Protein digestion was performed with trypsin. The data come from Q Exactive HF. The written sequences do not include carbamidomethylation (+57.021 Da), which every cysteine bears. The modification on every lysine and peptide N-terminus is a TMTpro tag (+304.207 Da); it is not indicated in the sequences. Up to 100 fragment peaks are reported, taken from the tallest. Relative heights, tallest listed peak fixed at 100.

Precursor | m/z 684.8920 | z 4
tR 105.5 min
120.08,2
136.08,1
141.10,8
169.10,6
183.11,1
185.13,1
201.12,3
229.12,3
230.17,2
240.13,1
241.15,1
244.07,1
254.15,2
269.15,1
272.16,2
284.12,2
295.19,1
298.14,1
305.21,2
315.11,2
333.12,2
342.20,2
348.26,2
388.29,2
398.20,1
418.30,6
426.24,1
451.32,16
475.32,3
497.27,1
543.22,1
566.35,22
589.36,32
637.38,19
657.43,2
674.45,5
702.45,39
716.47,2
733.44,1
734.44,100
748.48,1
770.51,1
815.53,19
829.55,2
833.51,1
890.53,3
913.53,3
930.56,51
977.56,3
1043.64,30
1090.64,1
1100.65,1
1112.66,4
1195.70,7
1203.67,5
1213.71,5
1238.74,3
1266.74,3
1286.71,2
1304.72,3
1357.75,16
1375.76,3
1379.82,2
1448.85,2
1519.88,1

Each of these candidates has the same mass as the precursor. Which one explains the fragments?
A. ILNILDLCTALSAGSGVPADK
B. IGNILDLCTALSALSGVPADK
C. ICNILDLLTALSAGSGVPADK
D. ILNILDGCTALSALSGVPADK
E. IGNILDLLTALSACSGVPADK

The answer is IGNILDLCTALSALSGVPADK, option B.

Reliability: 0.99
Marked peaks:
ion	m/z
int. PA-CO	141.10
int. PA	169.10
int. LS-H2O	183.11
int. AL	185.13
int. LS	201.12
int. LD	229.12
int. GVP	254.15
int. ALS	272.16
whole tag	305.21
int. CTA-H2O	315.11
int. CTA	333.12
int. ILD	342.20
b1	418.30
y1	451.32
b2	475.32
y2	566.35
b3	589.36
y3	637.38
a4	674.45
b4	702.45
y4	734.44
b5	815.53
y5	833.51
y6	890.53
b6-NH3	913.53
b6	930.56
y7	977.56
b7	1043.64
y8	1090.64
b8	1203.67
b9-H2O	1286.71
b9	1304.72
b10-H2O	1357.75
b10	1375.76